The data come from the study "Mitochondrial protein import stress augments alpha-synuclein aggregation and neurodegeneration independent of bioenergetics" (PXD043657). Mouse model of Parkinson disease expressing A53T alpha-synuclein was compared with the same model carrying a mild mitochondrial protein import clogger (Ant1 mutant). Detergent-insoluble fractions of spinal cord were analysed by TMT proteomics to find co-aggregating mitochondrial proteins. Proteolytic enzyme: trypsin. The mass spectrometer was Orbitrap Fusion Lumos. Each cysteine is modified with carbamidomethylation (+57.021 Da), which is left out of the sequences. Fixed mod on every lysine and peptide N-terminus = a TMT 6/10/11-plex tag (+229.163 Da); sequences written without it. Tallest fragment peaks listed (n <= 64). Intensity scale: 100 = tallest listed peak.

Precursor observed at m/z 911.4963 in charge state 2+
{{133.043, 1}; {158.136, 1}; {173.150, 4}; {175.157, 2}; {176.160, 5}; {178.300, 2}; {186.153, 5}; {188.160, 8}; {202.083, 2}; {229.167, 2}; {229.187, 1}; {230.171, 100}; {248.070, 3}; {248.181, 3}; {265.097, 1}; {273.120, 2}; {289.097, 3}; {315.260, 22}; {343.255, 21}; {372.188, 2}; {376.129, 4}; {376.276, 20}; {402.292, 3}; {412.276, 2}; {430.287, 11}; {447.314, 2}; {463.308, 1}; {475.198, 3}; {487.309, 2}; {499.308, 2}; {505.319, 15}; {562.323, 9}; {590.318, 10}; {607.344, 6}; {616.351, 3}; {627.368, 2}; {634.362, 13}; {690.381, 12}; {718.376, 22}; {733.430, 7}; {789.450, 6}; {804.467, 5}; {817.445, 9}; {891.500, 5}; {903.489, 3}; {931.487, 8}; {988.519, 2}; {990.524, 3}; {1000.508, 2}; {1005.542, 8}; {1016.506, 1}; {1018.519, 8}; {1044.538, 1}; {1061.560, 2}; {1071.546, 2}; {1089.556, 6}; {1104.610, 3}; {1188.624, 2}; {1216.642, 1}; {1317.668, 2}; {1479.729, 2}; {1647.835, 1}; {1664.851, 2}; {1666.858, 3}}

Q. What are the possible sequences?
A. ISCQVNSAVEEK - secure, 99%

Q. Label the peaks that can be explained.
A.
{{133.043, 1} imm C(cam); {158.136, 1} ?; {173.150, 4} ?; {175.157, 2} ?; {176.160, 5} ?; {178.300, 2} ?; {186.153, 5} ?; {188.160, 8} ?; {202.083, 2} int(NS); {229.167, 2} ?; {229.187, 1} ?; {230.171, 100} tag ion; {248.070, 3} int(SC); {248.181, 3} ?; {265.097, 1} ?; {273.120, 2} int(NSA); {289.097, 3} int(CQ); {315.260, 22} a1; {343.255, 21} b1; {372.188, 2} int(VNSA); {376.129, 4} int(SCQ); {376.276, 20} y1; {402.292, 3} a2; {412.276, 2} b2-H2O; {430.287, 11} b2; {447.314, 2} ?; {463.308, 1} ?; {475.198, 3} int(SCQV); {487.309, 2} y2-H2O; {499.308, 2} ?; {505.319, 15} y2; {562.323, 9} a3; {590.318, 10} b3; {607.344, 6} ?; {616.351, 3} y3-H2O; {627.368, 2} ?; {634.362, 13} y3; {690.381, 12} a4; {718.376, 22} b4; {733.430, 7} y4; {789.450, 6} a5; {804.467, 5} y5; {817.445, 9} b5; {891.500, 5} y6; {903.489, 3} a6; {931.487, 8} b6; {988.519, 2} y7-NH3; {990.524, 3} a7; {1000.508, 2} b7-H2O; {1005.542, 8} y7; {1016.506, 1} ?; {1018.519, 8} b7; {1044.538, 1} ?; {1061.560, 2} a8; {1071.546, 2} b8-H2O; {1089.556, 6} b8; {1104.610, 3} y8; {1188.624, 2} b9; {1216.642, 1} ?; {1317.668, 2} b10; {1479.729, 2} y11; {1647.835, 1} ?; {1664.851, 2} ?; {1666.858, 3} ?}

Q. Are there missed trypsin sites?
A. No missed cleavages.

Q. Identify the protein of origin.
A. Anillin (Anln, Q8K298), residues 973 to 984.

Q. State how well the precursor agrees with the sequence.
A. The theoretical m/z is 911.4927, which gives an error of +4.0 ppm.

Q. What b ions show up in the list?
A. b1, b2, b3, b4, b5, b6, b7, b8, b9 and b10.